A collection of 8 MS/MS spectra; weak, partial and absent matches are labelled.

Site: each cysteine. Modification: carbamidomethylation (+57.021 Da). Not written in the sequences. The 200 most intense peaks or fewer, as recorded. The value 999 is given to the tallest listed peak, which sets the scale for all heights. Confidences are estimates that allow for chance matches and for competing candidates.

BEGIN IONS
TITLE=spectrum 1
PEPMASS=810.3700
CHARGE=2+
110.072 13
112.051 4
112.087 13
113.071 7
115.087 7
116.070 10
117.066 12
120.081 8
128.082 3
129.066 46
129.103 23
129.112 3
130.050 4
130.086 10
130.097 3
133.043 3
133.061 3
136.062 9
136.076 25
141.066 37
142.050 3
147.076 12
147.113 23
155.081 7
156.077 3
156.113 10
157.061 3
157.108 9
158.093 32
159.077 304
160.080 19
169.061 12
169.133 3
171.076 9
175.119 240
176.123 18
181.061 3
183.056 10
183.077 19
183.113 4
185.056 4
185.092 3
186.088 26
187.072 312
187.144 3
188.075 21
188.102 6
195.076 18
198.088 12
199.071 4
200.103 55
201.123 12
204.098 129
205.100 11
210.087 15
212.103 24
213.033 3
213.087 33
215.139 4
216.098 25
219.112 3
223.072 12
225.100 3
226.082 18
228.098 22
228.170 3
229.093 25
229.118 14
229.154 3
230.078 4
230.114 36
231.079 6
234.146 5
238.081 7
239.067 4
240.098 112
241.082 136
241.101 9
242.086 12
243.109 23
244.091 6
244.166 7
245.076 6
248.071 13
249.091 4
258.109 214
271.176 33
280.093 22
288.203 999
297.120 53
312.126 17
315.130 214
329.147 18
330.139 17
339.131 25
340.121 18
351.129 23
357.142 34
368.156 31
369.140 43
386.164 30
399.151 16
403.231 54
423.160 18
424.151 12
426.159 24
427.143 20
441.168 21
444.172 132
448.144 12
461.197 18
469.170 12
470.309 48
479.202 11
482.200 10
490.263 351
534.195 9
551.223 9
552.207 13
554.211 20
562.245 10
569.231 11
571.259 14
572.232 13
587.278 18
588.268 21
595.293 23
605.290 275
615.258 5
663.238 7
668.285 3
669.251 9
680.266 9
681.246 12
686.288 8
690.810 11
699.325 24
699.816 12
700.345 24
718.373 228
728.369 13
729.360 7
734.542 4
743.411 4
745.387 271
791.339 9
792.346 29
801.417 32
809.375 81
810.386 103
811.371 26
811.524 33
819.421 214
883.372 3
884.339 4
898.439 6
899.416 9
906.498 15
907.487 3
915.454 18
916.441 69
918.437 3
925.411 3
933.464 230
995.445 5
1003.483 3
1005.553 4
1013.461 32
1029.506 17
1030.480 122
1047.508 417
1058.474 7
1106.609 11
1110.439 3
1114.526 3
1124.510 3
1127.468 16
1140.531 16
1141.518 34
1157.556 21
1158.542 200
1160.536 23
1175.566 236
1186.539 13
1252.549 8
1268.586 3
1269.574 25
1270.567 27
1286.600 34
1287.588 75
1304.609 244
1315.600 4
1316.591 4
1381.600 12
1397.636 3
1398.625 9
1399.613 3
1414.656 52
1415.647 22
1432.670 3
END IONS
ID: DAQEQNNTLDSDLR at M+1
Posterior probability: 99%
Explained intensity: 71%
Measured neutral mass: 1618.725 Da (M+1 peak)
Peak annotations: 175.119 y1, 288.203 y2, 403.231 y3, 490.263 y4, 605.290 y5, 718.373 y6, 819.421 y7, 933.464 y8, 1047.508 y9, 1175.566 y10, 1304.609 y11, 1432.670 y12, 187.072 b2, 315.130 b3, 444.172 b4, 572.232 b5, 157.108 y1-18, 158.093 y1-17, 271.176 y2-17, 587.278 y5-18, 588.268 y5-17, 801.417 y7-18, 915.454 y8-18, 916.441 y8-17, 1029.506 y9-18, 1030.480 y9-17, 1157.556 y10-18, 1158.542 y10-17, 1286.600 y11-18, 1287.588 y11-17, 1414.656 y12-18, 169.061 b2-18, 297.120 b3-18, 426.159 b4-18, 427.143 b4-17, 669.251 b6-17, 884.339 b8-17, 159.077 a2, 187.144 internal TL-28, 188.102 internal NT-28, 198.088 internal NT-18, 200.103 internal AQ, 201.123 internal LD-28, 215.139 internal TL, 216.098 internal NT, 229.093 internal NN, 229.118 internal LD, 230.114 internal QE-28, 240.098 internal QE-18, 243.109 internal QN, 258.109 internal QE, 329.147 internal AQE, 330.139 internal NNT, 112.087 immonium R-17, 129.112 immonium R, 160.080 a2 iso1, 176.123 y1 iso1, 188.075 b2 iso1, 241.101 internal QE-18 iso1

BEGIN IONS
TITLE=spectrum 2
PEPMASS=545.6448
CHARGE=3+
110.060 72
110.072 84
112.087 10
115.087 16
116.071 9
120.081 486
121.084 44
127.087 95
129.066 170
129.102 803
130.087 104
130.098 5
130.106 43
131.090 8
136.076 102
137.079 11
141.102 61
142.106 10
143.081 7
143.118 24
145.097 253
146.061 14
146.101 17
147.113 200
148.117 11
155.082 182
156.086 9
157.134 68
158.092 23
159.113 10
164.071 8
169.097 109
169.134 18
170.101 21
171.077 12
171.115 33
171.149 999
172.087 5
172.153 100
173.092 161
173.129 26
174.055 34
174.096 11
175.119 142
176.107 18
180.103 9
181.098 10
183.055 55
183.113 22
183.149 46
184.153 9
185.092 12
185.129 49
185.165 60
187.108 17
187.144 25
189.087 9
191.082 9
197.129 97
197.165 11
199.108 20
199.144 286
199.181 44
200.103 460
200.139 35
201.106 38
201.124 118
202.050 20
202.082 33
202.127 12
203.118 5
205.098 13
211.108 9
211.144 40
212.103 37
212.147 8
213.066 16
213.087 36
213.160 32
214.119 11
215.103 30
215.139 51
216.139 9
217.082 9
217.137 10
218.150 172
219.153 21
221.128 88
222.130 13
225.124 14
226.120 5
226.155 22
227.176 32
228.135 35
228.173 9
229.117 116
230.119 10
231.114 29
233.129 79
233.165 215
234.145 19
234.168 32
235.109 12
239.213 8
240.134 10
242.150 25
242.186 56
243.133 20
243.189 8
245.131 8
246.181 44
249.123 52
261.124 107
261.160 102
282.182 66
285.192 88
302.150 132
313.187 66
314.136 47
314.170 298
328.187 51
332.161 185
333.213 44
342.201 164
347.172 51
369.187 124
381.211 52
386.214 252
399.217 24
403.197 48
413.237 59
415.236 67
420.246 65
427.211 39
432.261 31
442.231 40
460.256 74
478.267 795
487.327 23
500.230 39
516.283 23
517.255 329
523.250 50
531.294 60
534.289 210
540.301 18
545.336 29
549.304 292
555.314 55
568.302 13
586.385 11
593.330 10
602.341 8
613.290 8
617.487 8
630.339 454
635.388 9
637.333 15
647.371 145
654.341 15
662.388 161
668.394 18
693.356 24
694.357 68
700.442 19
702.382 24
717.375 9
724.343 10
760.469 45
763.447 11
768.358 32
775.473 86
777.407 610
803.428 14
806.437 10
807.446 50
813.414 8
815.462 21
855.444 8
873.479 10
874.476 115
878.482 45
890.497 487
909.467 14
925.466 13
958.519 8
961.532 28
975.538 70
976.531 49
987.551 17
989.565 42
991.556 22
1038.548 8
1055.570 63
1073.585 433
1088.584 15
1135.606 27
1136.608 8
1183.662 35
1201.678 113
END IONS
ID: ATFIKPTDLLNSSVK at M+1
Posterior probability: 99%
Explained intensity: 27%
Measured neutral mass: 1633.913 Da (M+1 peak)
Peak annotations: 147.113 y1, 246.181 y2, 333.213 y3, 420.246 y4, 534.289 y5, 647.371 y6, 1073.585 y10, 1201.678 y11, 173.092 b2, 874.476 b8, 987.551 b9, 129.102 y1-18, 130.087 y1-17, 228.173 y2-18, 516.283 y5-18, 958.519 y9-18, 1055.570 y10-18, 1183.662 y11-18, 155.082 b2-18, 302.150 b3-18, 415.236 b4-18, 145.097 a2, 314.136 internal PTD, 342.201 internal DLL, 442.231 internal KPTD, 540.301 internal PTDLL, 654.341 internal PTDLLN, 120.081 immonium F, 121.084 immonium F iso1, 130.106 y1-18 iso1, 131.090 y1-17 iso1, 146.101 a2 iso1, 148.117 y1 iso1, 156.086 b2-18 iso1, 174.096 b2 iso1

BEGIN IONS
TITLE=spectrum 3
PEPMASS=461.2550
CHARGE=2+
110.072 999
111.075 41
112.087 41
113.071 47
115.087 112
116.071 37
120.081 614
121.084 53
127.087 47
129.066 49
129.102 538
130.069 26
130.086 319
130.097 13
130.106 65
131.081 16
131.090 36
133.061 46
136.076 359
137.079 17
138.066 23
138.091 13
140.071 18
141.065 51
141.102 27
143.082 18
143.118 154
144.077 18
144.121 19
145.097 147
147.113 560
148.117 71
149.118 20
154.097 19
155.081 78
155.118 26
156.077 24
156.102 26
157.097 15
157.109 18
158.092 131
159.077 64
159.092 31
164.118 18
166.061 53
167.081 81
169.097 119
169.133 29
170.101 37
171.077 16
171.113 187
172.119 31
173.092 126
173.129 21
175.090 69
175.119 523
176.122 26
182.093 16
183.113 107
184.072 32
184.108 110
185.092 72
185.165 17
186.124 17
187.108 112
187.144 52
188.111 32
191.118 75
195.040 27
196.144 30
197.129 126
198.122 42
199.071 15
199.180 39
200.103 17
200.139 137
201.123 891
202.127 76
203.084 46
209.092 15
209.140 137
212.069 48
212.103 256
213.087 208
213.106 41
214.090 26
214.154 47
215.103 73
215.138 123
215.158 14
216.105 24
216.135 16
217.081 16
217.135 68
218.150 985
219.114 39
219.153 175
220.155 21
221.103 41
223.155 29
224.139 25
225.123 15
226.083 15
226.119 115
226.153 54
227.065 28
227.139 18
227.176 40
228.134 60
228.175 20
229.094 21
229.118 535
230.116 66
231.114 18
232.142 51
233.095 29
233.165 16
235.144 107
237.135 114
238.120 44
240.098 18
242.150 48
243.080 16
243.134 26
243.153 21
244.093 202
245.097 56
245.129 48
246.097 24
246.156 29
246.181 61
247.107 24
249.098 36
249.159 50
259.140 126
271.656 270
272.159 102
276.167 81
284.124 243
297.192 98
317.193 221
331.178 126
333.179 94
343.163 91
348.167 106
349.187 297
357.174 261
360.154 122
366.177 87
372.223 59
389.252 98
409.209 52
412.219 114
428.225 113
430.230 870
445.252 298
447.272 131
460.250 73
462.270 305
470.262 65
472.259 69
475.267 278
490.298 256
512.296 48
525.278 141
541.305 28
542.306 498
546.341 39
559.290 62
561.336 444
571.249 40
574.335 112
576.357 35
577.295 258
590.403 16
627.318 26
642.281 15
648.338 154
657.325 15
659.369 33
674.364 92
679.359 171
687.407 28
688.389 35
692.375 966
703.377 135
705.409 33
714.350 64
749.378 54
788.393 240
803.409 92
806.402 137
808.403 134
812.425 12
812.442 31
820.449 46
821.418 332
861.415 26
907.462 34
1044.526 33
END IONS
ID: LGTAFPDAK at M+2
Posterior probability: 90%
Explained intensity: 34%
Measured neutral mass: 920.495 Da (M+2 peak)
Peak annotations: 147.113 y1, 218.150 y2, 333.179 y3, 430.230 y4, 577.295 y5, 648.338 y6, 749.378 y7, 806.402 y8, 171.113 b2, 129.102 y1-18, 130.086 y1-17, 200.139 y2-18, 201.123 y2-17, 412.219 y4-18, 559.290 y5-18, 788.393 y8-18, 472.259 b5-18, 143.118 a2, 460.250 precursor^2+, 212.103 internal GTA-18, 230.116 internal GTA, 284.124 internal PDA, 360.154 internal FPD, 120.081 immonium F, 121.084 immonium F iso1, 144.121 a2 iso1, 148.117 y1 iso1, 149.118 y1 iso2, 172.119 b2 iso1, 202.127 y2-17 iso1, 213.106 internal GTA-18 iso1, 219.153 y2 iso1, 220.155 y2 iso2

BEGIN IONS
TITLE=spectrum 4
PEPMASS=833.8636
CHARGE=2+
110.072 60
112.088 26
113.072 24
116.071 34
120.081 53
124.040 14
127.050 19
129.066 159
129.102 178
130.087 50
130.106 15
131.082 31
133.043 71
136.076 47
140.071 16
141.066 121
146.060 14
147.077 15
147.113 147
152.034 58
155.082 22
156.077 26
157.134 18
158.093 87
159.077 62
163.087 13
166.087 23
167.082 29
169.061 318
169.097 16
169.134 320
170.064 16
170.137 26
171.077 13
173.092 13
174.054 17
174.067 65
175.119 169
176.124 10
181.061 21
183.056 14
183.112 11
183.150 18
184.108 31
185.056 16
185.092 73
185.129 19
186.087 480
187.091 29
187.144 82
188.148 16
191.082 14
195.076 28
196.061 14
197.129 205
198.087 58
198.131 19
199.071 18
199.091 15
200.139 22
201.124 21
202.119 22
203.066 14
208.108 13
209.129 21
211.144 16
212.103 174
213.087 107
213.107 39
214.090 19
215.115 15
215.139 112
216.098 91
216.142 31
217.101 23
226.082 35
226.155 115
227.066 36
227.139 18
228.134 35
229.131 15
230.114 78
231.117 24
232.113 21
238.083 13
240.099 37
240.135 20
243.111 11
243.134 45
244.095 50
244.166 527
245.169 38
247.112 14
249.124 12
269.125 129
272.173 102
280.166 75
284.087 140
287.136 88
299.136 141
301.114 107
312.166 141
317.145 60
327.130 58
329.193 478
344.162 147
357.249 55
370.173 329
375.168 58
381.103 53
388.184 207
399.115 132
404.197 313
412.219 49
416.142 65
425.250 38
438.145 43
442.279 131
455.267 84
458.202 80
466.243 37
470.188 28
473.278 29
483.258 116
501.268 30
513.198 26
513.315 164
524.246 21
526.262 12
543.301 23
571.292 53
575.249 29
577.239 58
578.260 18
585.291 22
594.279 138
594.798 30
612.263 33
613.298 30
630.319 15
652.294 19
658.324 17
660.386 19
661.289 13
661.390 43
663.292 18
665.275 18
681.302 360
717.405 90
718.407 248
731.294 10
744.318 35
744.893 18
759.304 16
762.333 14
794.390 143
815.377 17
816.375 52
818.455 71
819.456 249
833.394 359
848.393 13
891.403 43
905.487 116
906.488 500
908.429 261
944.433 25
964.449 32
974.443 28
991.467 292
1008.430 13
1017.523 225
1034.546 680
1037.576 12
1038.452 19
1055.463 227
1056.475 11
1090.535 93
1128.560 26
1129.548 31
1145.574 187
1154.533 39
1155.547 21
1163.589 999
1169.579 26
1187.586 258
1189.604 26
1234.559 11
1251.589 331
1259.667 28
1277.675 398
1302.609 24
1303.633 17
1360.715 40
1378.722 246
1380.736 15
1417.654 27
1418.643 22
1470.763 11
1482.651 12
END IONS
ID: GQDDPVM(ox)NLSW(kyn)CPK
Posterior probability: 90%
Explained intensity: 32%
Measured neutral mass: 1665.713 Da
Peak annotations: 147.113 y1, 244.166 y2, 404.197 y3, 681.302 y5, 794.390 y6, 908.429 y7, 1055.463 y8, 1154.533 y9, 1251.589 y10, 186.087 b2, 301.114 b3, 416.142 b4, 513.198 b5, 612.263 b6, 759.304 b7, 129.102 y1-18, 130.087 y1-17, 226.155 y2-18, 227.139 y2-17, 577.239 y4-17, 663.292 y5-18, 891.403 y7-17, 991.467 y8-64, 1090.535 y9-64, 1187.586 y10-64, 1234.559 y10-17, 1302.609 y11-64, 169.061 b2-17, 284.087 b3-17, 399.115 b4-17, 158.093 a2, 344.162 internal PVM(ox), 375.168 internal M(ox)NL, 438.145 internal SW(kyn)C, 571.292 internal PVM(ox)NL, 658.324 internal PVM(ox)NLS, 133.043 immonium C(cam), 130.106 y1-18 iso1, 170.064 b2-17 iso1, 187.091 b2 iso1, 245.169 y2 iso1, 1056.475 y8 iso1

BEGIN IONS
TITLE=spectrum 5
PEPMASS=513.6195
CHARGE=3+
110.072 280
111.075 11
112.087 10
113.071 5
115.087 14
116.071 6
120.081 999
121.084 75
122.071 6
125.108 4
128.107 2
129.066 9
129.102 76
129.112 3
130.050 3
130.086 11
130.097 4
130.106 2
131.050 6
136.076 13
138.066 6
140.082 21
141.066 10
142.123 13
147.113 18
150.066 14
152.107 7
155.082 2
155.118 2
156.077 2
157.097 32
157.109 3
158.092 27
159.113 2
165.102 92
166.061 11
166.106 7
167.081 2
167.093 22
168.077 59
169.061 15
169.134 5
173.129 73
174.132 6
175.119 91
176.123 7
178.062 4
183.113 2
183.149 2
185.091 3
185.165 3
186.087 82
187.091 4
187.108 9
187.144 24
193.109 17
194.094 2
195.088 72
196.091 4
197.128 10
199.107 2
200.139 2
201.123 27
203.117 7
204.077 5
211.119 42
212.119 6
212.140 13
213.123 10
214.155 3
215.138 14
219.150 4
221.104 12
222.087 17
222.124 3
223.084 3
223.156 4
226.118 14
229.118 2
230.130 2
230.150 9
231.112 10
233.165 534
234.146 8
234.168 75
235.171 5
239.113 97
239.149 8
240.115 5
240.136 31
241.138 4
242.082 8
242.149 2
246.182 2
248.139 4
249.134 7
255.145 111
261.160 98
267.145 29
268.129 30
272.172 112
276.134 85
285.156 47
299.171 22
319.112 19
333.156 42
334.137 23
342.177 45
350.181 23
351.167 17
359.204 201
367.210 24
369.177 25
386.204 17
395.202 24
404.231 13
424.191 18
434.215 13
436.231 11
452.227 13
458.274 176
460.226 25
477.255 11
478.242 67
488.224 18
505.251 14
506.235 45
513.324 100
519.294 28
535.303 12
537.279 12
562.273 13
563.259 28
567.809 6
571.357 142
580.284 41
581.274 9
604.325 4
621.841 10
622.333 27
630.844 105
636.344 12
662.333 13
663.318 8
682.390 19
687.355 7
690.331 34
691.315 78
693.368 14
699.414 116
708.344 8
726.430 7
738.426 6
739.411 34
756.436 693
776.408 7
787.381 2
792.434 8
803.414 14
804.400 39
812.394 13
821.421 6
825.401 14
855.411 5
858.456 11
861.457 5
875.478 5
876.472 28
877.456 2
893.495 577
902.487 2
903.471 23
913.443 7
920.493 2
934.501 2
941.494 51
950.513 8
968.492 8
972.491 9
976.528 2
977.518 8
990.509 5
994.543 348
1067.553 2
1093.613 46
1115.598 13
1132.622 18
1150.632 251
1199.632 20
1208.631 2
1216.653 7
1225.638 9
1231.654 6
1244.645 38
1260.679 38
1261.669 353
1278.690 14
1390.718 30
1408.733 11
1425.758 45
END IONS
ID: not identified
Measured neutral mass: 1537.837 Da

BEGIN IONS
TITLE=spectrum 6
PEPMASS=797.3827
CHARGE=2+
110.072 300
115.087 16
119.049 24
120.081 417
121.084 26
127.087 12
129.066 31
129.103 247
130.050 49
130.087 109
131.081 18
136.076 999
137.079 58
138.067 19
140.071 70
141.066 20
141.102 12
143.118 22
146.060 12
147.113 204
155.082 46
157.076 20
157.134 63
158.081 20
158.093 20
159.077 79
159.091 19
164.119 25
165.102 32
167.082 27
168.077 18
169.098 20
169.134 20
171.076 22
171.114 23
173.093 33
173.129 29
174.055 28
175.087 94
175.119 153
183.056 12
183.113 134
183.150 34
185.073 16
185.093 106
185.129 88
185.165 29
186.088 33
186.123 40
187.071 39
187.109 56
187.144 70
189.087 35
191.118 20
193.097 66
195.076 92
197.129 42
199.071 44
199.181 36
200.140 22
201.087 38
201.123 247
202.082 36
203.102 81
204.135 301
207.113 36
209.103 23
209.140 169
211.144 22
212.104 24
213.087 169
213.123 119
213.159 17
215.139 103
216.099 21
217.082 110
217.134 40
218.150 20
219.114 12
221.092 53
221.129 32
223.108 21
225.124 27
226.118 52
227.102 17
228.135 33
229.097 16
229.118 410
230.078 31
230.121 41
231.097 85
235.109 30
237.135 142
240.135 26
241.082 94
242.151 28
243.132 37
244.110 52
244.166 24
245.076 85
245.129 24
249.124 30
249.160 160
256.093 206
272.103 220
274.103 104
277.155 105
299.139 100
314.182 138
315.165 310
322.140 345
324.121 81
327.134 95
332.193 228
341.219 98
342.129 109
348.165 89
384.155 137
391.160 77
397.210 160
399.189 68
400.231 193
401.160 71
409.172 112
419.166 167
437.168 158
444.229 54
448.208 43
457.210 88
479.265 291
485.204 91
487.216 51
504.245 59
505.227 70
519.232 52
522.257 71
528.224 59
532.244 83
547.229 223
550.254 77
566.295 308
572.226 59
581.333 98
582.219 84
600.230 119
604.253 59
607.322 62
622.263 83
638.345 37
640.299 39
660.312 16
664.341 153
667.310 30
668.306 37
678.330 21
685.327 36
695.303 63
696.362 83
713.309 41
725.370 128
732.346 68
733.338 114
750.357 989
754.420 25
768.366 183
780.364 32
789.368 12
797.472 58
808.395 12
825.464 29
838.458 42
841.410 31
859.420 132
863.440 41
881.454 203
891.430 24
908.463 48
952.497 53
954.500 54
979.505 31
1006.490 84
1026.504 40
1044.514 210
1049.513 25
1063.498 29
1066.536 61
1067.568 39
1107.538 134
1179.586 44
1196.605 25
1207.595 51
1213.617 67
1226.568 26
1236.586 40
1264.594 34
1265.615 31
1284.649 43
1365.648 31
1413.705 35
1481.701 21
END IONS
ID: IDTGYYIW(ox)SFQGK
Posterior probability: 90%
Explained intensity: 50%
Measured neutral mass: 1592.751 Da
Peak annotations: 147.113 y1, 204.135 y2, 332.193 y3, 479.265 y4, 566.295 y5, 768.366 y6, 881.454 y7, 1044.514 y8, 1207.595 y9, 1264.594 y10, 1365.648 y11, 229.118 b2, 550.254 b5, 713.309 b6, 129.103 y1-18, 130.087 y1-17, 186.123 y2-18, 187.109 y2-17, 314.182 y3-18, 315.165 y3-17, 750.357 y6-18, 863.440 y7-18, 1026.504 y8-18, 532.244 b5-18, 695.303 b6-18, 808.395 b7-18, 201.123 a2, 522.257 a5, 131.081 internal TG-28, 141.066 internal TG-18, 158.093 internal QG-28, 159.077 internal TG, 186.088 internal QG, 189.087 internal DT-28, 193.097 internal GY-28, 199.071 internal DT-18, 207.113 internal SF-28, 217.082 internal DT, 221.092 internal GY, 235.109 internal SF, 249.160 internal YI-28, 256.093 internal DTG-18, 274.103 internal DTG, 277.155 internal YI, 299.139 internal YY-28, 322.140 internal TGY, 327.134 internal YY, 384.155 internal GYY, 437.168 internal DTGY, 485.204 internal TGYY, 120.081 immonium F, 136.076 immonium Y, 159.091 immonium W, 121.084 immonium F iso1, 137.079 immonium Y iso1, 230.121 b2 iso1

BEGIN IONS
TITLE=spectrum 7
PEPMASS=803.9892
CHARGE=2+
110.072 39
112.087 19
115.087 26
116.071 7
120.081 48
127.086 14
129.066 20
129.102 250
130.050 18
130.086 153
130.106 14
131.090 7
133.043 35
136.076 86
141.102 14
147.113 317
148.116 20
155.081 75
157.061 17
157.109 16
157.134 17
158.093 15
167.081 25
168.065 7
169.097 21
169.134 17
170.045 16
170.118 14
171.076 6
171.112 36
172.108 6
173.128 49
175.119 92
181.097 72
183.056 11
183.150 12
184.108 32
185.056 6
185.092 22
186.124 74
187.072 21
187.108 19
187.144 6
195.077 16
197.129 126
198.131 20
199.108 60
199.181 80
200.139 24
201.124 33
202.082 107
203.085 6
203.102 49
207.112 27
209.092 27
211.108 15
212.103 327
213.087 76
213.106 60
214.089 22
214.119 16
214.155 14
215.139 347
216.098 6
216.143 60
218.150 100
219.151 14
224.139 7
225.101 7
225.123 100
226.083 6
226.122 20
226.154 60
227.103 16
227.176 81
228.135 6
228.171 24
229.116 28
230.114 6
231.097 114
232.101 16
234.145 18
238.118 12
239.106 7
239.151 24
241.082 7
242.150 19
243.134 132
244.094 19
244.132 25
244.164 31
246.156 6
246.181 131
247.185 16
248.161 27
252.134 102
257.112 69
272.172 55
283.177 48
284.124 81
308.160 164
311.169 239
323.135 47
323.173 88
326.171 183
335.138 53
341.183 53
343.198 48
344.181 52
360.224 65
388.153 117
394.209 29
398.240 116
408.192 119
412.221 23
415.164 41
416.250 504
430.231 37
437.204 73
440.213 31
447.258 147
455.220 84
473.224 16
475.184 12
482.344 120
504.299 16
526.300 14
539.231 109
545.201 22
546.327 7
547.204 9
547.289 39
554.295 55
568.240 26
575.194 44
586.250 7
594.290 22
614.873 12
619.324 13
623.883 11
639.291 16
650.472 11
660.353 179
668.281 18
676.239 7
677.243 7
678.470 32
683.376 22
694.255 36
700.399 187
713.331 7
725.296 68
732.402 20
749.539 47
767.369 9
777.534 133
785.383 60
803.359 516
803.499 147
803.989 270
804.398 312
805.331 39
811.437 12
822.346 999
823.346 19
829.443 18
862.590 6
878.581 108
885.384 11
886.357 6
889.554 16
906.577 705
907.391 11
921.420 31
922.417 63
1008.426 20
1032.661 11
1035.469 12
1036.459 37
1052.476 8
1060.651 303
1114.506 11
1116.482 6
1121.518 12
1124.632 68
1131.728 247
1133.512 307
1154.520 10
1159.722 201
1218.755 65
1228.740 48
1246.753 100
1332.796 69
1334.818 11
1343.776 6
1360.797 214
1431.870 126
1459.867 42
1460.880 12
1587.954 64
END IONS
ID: LLVRPVVEPGVSNVK at M+1
Posterior probability: 99%
Explained intensity: 36%
Measured neutral mass: 1605.964 Da (M+1 peak)
Peak annotations: 147.113 y1, 246.181 y2, 360.224 y3, 447.258 y4, 546.327 y5, 700.399 y7, 829.443 y8, 1124.632 y11, 227.176 b2, 482.344 b4, 678.470 b6, 777.534 b7, 906.577 b8, 1060.651 b10, 1159.722 b11, 1246.753 b12, 623.883 b12^2+, 1360.797 b13, 1459.867 b14, 129.102 y1-18, 130.086 y1-17, 228.171 y2-18, 343.198 y3-17, 430.231 y4-17, 683.376 y7-17, 811.437 y8-18, 889.554 b8-17, 1228.740 b12-18, 614.873 b12-18^2+, 1343.776 b13-17, 199.181 a2, 650.472 a6, 749.539 a7, 878.581 a8, 1032.661 a10, 1131.728 a11, 1218.755 a12, 1332.796 a13, 1431.870 a14, 284.124 internal EPG, 308.160 internal VEP-18, 326.171 internal VEP, 341.183 internal PGVS, 554.295 internal PGVSNV, 112.087 immonium R-17, 130.106 y1-18 iso1, 131.090 y1-17 iso1, 148.116 y1 iso1, 247.185 y2 iso1, 1460.880 b14 iso1

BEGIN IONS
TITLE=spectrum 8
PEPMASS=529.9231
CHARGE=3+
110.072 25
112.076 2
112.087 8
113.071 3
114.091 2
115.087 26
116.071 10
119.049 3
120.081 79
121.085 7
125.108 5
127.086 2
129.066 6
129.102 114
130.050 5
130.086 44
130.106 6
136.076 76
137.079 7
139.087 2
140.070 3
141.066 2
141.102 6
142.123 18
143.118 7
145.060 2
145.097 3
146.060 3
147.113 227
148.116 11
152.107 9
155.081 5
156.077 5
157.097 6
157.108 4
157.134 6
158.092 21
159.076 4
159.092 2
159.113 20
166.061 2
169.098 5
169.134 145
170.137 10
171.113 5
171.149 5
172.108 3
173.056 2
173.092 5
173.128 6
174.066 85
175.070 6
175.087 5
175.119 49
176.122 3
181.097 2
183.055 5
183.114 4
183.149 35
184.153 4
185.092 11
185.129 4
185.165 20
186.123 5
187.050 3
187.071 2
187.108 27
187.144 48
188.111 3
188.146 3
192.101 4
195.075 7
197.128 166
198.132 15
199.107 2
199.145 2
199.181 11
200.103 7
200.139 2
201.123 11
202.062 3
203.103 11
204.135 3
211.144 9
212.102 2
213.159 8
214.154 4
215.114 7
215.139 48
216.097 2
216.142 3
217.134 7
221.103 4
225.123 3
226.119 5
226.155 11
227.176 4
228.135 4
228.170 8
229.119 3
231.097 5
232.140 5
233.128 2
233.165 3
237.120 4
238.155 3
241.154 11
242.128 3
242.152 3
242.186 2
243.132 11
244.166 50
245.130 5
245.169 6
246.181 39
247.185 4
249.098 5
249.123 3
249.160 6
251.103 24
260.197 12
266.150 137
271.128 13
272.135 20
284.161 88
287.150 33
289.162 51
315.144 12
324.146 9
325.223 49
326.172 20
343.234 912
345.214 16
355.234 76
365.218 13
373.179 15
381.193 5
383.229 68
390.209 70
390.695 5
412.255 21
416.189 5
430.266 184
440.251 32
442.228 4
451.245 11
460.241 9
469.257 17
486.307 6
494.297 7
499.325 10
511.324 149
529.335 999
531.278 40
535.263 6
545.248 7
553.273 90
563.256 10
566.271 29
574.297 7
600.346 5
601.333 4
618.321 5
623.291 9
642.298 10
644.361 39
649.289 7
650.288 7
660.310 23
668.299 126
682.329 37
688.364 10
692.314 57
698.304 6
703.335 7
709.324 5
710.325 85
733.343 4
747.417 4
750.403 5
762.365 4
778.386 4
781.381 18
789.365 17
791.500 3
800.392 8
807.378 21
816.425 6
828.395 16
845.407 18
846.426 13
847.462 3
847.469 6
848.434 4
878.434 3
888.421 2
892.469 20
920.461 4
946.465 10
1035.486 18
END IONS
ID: FFRN(deam)GSPIDYTGGR
Posterior probability: 98%
Explained intensity: 17%
Measured neutral mass: 1586.747 Da
Peak annotations: 175.119 y1, 232.140 y2, 289.162 y3, 390.209 y4, 553.273 y5, 668.299 y6, 781.381 y7, 878.434 y8, 451.245 b3, 566.271 b4, 623.291 b5, 710.325 b6, 807.378 b7, 920.461 b8, 1035.486 b9, 157.108 y1-18, 158.092 y1-17, 215.114 y2-17, 272.135 y3-17, 373.179 y4-17, 535.263 y5-18, 650.288 y6-18, 692.314 b6-18, 789.365 b7-18, 682.329 a6, 892.469 a8, 216.097 internal TGG, 326.172 internal PID, 416.189 internal RN(deam)GS, 112.087 immonium R-17, 120.081 immonium F, 136.076 immonium Y, 121.085 immonium F iso1, 137.079 immonium Y iso1, 176.122 y1 iso1

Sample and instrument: Organisms in this study: Spodoptera frugiperda and Trichoplusia ni. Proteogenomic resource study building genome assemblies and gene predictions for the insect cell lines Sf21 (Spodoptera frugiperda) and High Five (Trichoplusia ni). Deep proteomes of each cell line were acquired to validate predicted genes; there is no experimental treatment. The digesting enzyme was trypsin. Fragments with a clear isotope pattern were recalculated as singly charged ions.